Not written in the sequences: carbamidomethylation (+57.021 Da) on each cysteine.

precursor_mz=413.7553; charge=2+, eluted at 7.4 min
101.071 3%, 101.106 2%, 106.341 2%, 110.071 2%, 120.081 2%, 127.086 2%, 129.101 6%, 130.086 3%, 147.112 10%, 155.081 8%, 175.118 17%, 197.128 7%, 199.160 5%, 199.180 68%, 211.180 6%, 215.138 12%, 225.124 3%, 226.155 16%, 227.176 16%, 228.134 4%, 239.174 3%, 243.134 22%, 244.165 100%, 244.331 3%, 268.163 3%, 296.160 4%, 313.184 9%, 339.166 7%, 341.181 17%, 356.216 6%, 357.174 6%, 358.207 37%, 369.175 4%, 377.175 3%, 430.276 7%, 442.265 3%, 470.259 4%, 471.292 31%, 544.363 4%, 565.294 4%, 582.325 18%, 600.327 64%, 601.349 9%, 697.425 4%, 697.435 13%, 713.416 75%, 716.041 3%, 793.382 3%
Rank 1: ILEINPK
Probability: 0.99
Not ruled out: nothing close
Modifications: none
Calculated mass: 825.4960 Da
Backbone bonds with an ion: 6 of 6
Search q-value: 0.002
Observed mass: 825.496 Da
Order taken from the database: none
Identified fragments:
  147.112 y(1)
  244.165 y(2)
  358.207 y(3)
  471.292 y(4)
  600.327 y(5)
  713.416 y(6)
  227.176 b(2)
  356.216 b(3)
  129.101 y(1)-H2O
  130.086 y(1)-NH3
  226.155 y(2)-H2O
  341.181 y(3)-NH3
  582.325 y(5)-H2O
  199.180 a(2)
  215.138 int. LE-CO
  225.124 int. LE-H2O
  228.134 int. IN
  243.134 int. LE
  339.166 int. EIN-H2O
  357.174 int. EIN
  470.259 int. LEIN
  101.106 imm(K)

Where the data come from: Proteins were proteolysed with trypsin. MS/MS acquired on Orbitrap Fusion Lumos.